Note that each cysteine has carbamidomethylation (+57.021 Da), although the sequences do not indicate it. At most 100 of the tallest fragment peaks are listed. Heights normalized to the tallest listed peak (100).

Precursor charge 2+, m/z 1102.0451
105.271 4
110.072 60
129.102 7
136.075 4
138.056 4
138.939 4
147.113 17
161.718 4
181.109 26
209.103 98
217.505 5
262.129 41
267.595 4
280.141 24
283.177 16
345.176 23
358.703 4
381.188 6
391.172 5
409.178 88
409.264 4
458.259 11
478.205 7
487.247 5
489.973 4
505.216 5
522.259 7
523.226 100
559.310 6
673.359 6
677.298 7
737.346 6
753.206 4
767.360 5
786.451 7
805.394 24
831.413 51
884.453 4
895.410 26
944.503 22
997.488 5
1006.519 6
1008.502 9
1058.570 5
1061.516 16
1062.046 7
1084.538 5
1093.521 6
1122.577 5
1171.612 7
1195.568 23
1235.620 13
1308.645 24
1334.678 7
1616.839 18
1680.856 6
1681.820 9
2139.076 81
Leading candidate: HAAENPGKYNILGTNTIM(ox)DK (0.99)
Formula: C94H151N27O32S
Precursor mass error: +0.8 ppm
Share of listed intensity explained: 76%
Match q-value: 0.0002
Source protein: Heterogeneous nuclear ribonucleoprotein U (HNRNPU, Q00839)
Observed mass: 2202.076 Da
Order not shown by the fragments: H1-A2, P6-G7, N10-I11, G13-T14, N15-T16, I17-D19
Fragment ions:
110.072: Imm-H
129.102: y1-H2O
136.075: Imm-Y
147.113: y1
181.109: a2
209.103: b2
262.129: b3-H2O
280.141: b3
283.177: int. PGK
345.176: y3-CH4SO
381.188: a4
391.172: b4-H2O
409.178: b4
458.259: y4-CH4SO
505.216: b5-H2O
522.259: y4
523.226: b5
559.310: y5-CH4SO
677.298: b7
737.346: y6
805.394: b8
831.413: y8-CH4SO
895.410: y8
944.503: y9-CH4SO
1008.502: y9
1093.521: p-NH3 2+
1195.568: b11
1235.620: y11
1308.645: b12
1680.856: y15
1681.820: b16

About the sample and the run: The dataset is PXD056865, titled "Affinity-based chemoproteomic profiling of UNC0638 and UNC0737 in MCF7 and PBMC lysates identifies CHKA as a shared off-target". The sample under study is from Homo sapiens. Sample conditions: strain: MCF7; material: whole cell lysate; extract: affinity pull-down on immobilised UNC0965 (biotinylated UNC0638). Protein digestion was performed with trypsin. Measurements were performed with Q Exactive as the instrument. Fragment peaks have been charge-reduced to 1+ wherever their charge could be determined.